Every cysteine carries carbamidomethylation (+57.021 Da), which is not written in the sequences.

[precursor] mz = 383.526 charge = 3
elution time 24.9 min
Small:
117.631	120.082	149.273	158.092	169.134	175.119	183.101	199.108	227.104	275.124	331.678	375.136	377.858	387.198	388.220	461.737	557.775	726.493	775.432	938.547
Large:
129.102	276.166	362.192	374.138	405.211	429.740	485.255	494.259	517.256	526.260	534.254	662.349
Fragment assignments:
534.254  y4+
362.192  p-CH4SO+++
276.166  y2+
494.259  y8-CH4SO++
374.138  b3+
429.740  y7-CH4SO++
405.211  y3+
662.349  y5+
526.260  y8++
517.256  y8-H2O++
199.108  a2+
331.678  y5++
227.104  b2+
175.119  y1+
775.432  y6+
388.220  y6++
387.198  y3-H2O+
461.737  y7++
158.092  y1-NH3+
Peptide matches:
  PEM[+15.9949]LKEETR	0.99
Modifications: oxidation on M3; Monoisotopic mass: 1147.5543 Da; Share of listed intensity explained: 76%; Cleavages seen: 8 of 8; Neutral mass: 1147.556 Da; Order not shown by the fragments: none

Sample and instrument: Organism(s): Homo sapiens. The digest was prepared with trypsin. The spectra were recorded with HCD fragmentation.